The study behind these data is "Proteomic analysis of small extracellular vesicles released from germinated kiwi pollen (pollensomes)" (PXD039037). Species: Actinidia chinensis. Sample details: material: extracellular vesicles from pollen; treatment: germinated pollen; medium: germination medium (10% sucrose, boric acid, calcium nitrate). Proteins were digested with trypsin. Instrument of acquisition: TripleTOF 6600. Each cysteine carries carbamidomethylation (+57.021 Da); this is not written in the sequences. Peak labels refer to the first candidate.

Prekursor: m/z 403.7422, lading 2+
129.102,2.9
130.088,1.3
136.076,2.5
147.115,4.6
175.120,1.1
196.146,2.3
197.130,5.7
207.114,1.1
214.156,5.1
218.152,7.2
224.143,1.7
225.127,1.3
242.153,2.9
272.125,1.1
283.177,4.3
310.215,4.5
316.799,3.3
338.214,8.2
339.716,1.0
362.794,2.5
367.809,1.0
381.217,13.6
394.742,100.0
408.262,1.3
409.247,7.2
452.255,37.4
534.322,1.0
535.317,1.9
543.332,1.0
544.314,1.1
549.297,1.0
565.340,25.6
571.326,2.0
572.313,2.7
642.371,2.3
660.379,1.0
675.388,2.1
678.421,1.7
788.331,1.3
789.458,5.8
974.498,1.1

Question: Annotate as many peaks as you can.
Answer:
129.102: y1-18
130.088: y1-17
136.076: imm(Y)
147.115: y1
214.156: a2
218.152: y2
224.143: b2-18
225.127: b2-17
242.153: b2
283.177: y5(2+)
338.214: b3-17
339.716: y6(2+)
381.217: y3
394.742: precursor-18(2+)
408.262: b4-18
409.247: b4-17
452.255: y4
565.340: y5
571.326: b5-18
572.313: b5-17
642.371: b6-18
660.379: b6
678.421: y6

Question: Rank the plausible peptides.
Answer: QLIAYAK
Confidence: 99%